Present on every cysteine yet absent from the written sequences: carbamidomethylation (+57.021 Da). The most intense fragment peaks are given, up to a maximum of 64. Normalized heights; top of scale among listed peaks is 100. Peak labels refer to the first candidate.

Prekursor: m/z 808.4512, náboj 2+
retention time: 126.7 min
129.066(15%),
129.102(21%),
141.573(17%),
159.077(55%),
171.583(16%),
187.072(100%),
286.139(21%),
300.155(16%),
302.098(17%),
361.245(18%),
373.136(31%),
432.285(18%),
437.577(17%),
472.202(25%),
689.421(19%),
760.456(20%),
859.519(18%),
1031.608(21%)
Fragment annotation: 129.10 (y1-H2O); 159.08 (a2); 187.07 (b2); 286.14 (b3); 300.16 (int DAI); 361.25 (y3); 432.29 (y4); 472.20 (b5); 689.42 (y7); 760.46 (y8); 859.52 (y9); 1031.61 (y11)
Rank 1: DAVDAITAVASAVALTK, probability 0.99
Mods: none; Molecular formula: C70H122N18O25; Calculated mass: 1614.8829 Da; Error: +3.1 ppm; Intensity explained: 76%; Bond coverage: 9 of 16; Measured neutral mass: 1614.888 Da; Order not fixed by the main ion series: D1-A2, D4-A5, T7-A8, S11-V13, L15-K17

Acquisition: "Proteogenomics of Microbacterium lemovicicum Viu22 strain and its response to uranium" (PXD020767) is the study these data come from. The material is from Microbacterium sp. LEw-1055. Proteins separated by SDS-PAGE, bands sliced and digested with trypsin; peptides analysed by nanoLC-MS/MS on a Q Exactive HF with a 180-min gradient. Digestion: trypsin. Run on Q Exactive HF.